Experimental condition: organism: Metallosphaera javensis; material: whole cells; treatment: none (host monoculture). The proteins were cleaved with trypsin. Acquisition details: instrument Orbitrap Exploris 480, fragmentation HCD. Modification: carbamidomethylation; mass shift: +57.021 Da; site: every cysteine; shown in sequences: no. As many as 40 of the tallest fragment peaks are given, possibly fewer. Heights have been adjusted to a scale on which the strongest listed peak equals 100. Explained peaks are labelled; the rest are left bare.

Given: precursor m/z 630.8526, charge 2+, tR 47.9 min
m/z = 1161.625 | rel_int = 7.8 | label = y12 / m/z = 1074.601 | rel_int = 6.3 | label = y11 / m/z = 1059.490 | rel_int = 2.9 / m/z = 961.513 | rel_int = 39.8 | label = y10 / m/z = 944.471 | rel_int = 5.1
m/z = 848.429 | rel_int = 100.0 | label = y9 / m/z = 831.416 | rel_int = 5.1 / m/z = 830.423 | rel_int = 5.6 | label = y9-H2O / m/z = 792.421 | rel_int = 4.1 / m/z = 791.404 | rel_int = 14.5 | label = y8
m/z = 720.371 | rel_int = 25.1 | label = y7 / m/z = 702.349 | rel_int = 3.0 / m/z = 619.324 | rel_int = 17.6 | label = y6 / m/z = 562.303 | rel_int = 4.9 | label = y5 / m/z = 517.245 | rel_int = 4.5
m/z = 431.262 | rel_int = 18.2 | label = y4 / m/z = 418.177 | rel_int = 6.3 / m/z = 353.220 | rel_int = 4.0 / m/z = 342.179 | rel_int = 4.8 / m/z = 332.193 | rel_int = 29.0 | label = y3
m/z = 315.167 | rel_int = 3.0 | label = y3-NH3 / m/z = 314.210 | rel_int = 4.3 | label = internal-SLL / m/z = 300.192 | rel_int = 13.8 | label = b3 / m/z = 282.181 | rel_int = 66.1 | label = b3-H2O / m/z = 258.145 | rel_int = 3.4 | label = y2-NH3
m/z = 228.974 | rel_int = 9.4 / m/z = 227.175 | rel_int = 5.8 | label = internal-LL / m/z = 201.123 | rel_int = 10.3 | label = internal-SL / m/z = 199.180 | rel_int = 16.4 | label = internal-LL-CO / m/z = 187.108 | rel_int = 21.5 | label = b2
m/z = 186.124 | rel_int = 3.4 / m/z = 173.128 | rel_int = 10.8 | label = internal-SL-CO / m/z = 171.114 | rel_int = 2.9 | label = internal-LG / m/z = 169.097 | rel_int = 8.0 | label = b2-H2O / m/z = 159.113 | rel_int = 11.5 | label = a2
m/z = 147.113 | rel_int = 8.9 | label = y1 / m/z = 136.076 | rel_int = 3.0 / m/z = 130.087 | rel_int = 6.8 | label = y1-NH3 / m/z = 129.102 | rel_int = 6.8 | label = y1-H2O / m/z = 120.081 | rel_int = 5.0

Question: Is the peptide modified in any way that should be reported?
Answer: None to report.

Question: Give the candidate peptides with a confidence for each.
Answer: VSLLGATGMVGQK (very high)